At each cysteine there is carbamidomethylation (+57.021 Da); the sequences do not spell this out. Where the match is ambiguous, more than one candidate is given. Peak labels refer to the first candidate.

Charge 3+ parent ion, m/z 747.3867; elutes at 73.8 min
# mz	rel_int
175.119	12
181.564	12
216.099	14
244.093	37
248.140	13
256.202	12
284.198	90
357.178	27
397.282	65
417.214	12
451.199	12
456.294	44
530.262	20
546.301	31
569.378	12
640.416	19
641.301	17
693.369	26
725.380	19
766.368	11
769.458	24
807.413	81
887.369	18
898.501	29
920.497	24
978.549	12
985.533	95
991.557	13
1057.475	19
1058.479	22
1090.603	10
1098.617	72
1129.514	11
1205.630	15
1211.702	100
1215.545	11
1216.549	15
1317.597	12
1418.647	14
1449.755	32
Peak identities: 175.119 y(1), 216.099 a(2), 244.093 b(2), 357.178 b(3), 530.262 internal K[+42.0106]PFD, 546.301 y(4), 693.369 y(5), 725.380 y(11) 2+, 807.413 y(6), 920.497 y(7), 1090.603 y(8), 1205.630 y(9), 1449.755 y(11)
Match: NEIYTK[+42.0106]PFDK[+42.0106]INFSK[+42.0106]NR (90%)
Elemental formula: C102H154N26O31 | Calculated mass: 2239.1273 Da | Error: +4.9 ppm | Intensity explained: 31% | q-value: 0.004 | Organism: Saccharomyces cerevisiae | Residues the ladder does not order: N1-E2, Y4-K6, P7-F8, S14-N16

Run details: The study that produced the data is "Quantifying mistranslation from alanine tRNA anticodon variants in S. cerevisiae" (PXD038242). The biological material was derived from Saccharomyces cerevisiae. Sample conditions: material: cells; medium: medium lacking leucine and uracil. Digestion was done with trypsin. The instrument was Orbitrap Eclipse, and the fragmentation method was HCD.